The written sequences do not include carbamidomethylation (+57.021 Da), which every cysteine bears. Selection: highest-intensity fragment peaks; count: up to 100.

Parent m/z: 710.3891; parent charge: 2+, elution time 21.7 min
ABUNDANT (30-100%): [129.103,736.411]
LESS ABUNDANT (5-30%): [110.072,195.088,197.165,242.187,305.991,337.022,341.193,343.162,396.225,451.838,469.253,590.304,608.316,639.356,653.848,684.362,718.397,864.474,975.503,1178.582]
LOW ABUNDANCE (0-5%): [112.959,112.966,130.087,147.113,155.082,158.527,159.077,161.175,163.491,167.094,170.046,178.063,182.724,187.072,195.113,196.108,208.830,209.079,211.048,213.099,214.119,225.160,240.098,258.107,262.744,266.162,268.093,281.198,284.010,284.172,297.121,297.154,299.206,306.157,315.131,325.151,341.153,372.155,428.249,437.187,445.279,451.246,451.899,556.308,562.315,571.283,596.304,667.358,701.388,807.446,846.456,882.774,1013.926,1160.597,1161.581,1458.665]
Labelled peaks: 147.113 y1 +K, 284.172 y2 +H, 341.193 y3 +G, 469.253 y4 +Q, 639.356 y6 +GL, 736.411 y7 +P, 807.446 y8 +A, 864.474 y9 +G, 1178.582 y12 +GEQ, 653.848 y13++ +K, 242.187 b2 +IK, 299.206 b3 +G, 428.249 b4 +E, 556.308 b5 +Q, 684.362 b7 +GA, 129.103 y1-H2O, 130.087 y1-NH3, 266.162 y2-H2O, 975.503 y10-NH3, 225.160 b2-NH3, 281.198 b3-H2O, 596.304 b6-NH3, 701.388 parent-H2O++, 155.082 internal-PG, 159.077 internal-GE-CO, 167.094 internal-GH-CO, 187.072 internal-GE, 195.088 internal-GH, 240.098 internal-EQ-H2O, 258.107 internal-EQ, 297.121 internal-GEQ-H2O, 315.131 internal-GEQ, 372.155 internal-GEQG, 396.225 internal-PGLQ, 590.304 internal-PGLQGH, 110.072 immonium H
Best match: IKGEQGAPGLQGHK (confidence 99%)
Mods: none
Chemical formula: C61H102N20O19
Calculated monoisotopic mass: 1418.7630 Da
Mass error: +0.4 ppm
Explained intensity: 69%
Protein: Macrophage receptor MARCO (MARCO, Q9UEW3)
Protein positions: 146-159
Protein's organism: Homo sapiens
Observed mass: 1418.764 Da
Residues the ladder does not order: G9-L10

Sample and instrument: Species: Homo sapiens. The protease used was trypsin. For these spectra the fragmentation method was HCD.